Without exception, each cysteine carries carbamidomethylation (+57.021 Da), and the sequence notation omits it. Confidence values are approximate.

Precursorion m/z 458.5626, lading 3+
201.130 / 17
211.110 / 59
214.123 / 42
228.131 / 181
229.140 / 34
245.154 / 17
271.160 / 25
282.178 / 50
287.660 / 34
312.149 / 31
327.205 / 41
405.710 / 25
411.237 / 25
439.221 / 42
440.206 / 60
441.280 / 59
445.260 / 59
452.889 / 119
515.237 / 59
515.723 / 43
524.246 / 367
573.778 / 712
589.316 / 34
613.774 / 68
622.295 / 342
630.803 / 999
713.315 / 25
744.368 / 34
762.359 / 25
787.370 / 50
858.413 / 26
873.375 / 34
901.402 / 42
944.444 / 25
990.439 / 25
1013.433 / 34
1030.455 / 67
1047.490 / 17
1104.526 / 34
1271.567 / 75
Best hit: INVENTEENRR
Chance of being right: 99%
Chemical formula: C54H92N20O22
Error: -2.6 ppm
Share of listed intensity explained: 80%
Bond coverage: 5 of 10
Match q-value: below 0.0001
Precursor neutral mass: 1372.666 Da
Fragment annotation: y3 = 445.26, y4^2 = 287.66, y8 = 1047.49, y8^2 = 524.25, y9^2 = 573.78, y10^2 = 630.80, b2 = 228.13, b3 = 327.21, y6-NH3 = 787.37, y7-NH3 = 901.40, y8-NH3 = 1030.46, y8-H2O^2 = 515.24, y8-NH3^2 = 515.72, y10-NH3^2 = 622.30, b2-NH3 = 211.11, b4-NH3 = 439.22, p-NH3^3 = 452.89

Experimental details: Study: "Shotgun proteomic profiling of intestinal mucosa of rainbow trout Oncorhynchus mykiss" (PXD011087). Sample source (organism): Oncorhynchus mykiss. The sample: material: posterior intestinal mucosa; treatment: Yersinia ruckeri biotype 1 (CSF007-82) bath exposure; time: 3 days post exposure; extract: FASP tryptic digest. Digest: trypsin. The experiment used TripleTOF 5600 as its mass spectrometer.